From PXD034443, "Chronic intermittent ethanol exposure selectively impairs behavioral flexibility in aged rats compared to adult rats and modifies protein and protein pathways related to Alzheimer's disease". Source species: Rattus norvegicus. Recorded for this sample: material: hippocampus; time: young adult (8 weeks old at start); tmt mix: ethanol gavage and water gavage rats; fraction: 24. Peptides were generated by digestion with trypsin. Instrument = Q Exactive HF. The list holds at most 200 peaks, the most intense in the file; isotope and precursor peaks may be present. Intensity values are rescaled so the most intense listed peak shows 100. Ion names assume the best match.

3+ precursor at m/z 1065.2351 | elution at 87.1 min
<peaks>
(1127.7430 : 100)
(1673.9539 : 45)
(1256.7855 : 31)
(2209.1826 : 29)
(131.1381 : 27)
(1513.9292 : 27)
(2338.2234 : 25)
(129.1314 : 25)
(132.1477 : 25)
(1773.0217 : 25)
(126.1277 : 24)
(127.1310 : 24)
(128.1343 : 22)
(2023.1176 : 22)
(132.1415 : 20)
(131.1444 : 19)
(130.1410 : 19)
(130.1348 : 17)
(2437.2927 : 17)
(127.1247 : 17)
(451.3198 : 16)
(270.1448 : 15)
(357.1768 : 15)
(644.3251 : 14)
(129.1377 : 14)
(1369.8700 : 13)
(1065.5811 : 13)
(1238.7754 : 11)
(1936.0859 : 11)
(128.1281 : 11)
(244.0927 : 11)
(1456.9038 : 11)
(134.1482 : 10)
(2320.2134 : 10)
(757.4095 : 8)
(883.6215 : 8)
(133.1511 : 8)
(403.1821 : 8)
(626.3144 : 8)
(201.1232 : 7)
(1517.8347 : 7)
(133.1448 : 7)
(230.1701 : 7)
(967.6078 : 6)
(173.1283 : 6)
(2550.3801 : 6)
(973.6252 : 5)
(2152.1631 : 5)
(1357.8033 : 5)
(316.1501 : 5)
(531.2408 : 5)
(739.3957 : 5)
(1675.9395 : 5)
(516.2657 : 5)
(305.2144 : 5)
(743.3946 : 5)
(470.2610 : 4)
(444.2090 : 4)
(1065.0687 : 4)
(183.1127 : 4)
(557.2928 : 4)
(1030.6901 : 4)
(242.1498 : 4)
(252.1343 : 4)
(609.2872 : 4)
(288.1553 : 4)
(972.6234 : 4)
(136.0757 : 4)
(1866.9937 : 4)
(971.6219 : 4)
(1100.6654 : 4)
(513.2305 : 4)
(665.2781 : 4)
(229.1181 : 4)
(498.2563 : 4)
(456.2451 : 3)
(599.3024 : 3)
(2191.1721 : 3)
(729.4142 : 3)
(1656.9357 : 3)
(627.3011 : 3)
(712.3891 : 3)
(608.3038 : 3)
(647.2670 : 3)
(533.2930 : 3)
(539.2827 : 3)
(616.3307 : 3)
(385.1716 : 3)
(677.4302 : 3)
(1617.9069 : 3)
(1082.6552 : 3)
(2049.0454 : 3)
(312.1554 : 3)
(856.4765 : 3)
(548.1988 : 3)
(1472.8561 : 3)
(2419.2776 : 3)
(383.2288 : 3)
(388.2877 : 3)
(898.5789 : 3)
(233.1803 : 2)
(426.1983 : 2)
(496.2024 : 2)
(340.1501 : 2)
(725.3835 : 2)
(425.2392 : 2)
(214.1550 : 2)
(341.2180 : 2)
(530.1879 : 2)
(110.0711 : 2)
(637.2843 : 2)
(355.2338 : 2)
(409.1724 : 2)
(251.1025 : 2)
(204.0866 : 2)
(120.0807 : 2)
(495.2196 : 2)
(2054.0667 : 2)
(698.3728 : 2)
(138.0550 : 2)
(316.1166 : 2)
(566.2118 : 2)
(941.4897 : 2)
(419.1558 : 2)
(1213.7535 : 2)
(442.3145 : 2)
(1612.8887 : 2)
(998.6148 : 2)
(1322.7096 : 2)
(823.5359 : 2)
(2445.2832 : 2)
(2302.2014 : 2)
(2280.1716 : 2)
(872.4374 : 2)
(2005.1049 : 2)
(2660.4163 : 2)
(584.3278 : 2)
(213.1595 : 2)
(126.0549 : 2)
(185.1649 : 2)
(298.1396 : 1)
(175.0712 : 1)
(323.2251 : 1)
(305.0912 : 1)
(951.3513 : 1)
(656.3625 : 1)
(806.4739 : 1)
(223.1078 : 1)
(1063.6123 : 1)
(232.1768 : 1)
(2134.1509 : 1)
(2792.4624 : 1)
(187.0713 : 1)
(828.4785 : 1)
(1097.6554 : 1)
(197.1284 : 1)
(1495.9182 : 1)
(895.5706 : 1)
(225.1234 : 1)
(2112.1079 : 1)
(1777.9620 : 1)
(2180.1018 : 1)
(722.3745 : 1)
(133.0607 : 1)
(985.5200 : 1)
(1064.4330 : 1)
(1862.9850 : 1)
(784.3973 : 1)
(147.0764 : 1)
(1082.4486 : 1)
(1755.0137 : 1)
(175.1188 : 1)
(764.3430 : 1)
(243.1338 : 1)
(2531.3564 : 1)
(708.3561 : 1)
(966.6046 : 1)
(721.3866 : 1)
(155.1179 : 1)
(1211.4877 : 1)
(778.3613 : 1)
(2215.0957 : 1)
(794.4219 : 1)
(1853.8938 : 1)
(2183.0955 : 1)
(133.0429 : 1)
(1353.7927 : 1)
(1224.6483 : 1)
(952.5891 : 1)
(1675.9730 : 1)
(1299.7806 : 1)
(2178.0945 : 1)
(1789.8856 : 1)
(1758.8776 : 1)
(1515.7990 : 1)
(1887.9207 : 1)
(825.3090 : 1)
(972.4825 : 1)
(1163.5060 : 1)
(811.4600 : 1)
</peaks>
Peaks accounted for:
451.3198 → y1 +K(tmtpro)
883.6215 → y2 +K(tmtpro)
442.3145 → y2++
1030.6901 → y3 +F
1127.7430 → y4 +P
1256.7855 → y5 +E
1369.8700 → y6 +I
1456.9038 → y7 +S
1513.9292 → y8 +G
1673.9539 → y9 +C(cam)
1773.0217 → y10 +V
1936.0859 → y11 +Y
2023.1176 → y12 +S
2152.1631 → y13 +E
2209.1826 → y14 +G
2338.2234 → y15 +E
2437.2927 → y16 +V
2550.3801 → y17 +L
201.1232 → b2 +IS
288.1553 → b3 +S
516.2657 → b5 +LD
644.3251 → b6 +Q
757.4095 → b7 +L
856.4765 → b8 +V
985.5200 → b9 +E
1238.7754 → y5-H2O
1495.9182 → y8-H2O
1656.9357 → y9-NH3
828.4785 → y9-H2O++
1755.0137 → y10-H2O
2005.1049 → y12-H2O
2134.1509 → y13-H2O
2191.1721 → y14-H2O
2320.2134 → y15-H2O
2419.2776 → y16-H2O
2660.4163 → y18-H2O
183.1127 → b2-H2O
270.1448 → b3-H2O
383.2288 → b4-H2O
498.2563 → b5-H2O
626.3144 → b6-H2O
627.3011 → b6-NH3
739.3957 → b7-H2O
173.1283 → a2
616.3307 → a6
729.4142 → a7
147.0764 → int SS-CO
175.0712 → int SS
185.1649 → int LV-CO
187.0713 → int EG
213.1595 → int LV
214.1550 → int QL-CO
223.1078 → int SY-CO
225.1234 → int IE-H2O
229.1181 → int LD
242.1498 → int QL
243.1338 → int IE
244.0927 → int DQ
251.1025 → int SY
298.1396 → int SLD-H2O
305.0912 → int C(cam)GS
316.1166 → int EGE
316.1501 → int SLD
341.2180 → int QLV
357.1768 → int LDQ
403.1821 → int SSLD
444.2090 → int SLDQ
456.2451 → int DQLV
470.2610 → int LDQL
677.4302 → int PFK(tmtpro)
806.4739 → int EPFK(tmtpro)
120.0807 → immonium F
133.0429 → immonium C(cam)
136.0757 → immonium Y
305.2144 → tag ion
126.1277 → tag reporter
127.1247 → tag reporter
127.1310 → tag reporter
128.1281 → tag reporter
128.1343 → tag reporter
129.1314 → tag reporter
129.1377 → tag reporter
130.1348 → tag reporter
130.1410 → tag reporter
131.1381 → tag reporter
131.1444 → tag reporter
132.1415 → tag reporter
132.1477 → tag reporter
133.1448 → tag reporter
133.1511 → tag reporter
134.1482 → tag reporter
Call: ISSLDQLVEGESYVC(cam)GSIEPFK(tmtpro)K(tmtpro) [very high, 99%]
Precursor mass error: -1.2 ppm
Cleavages seen: 20 of 22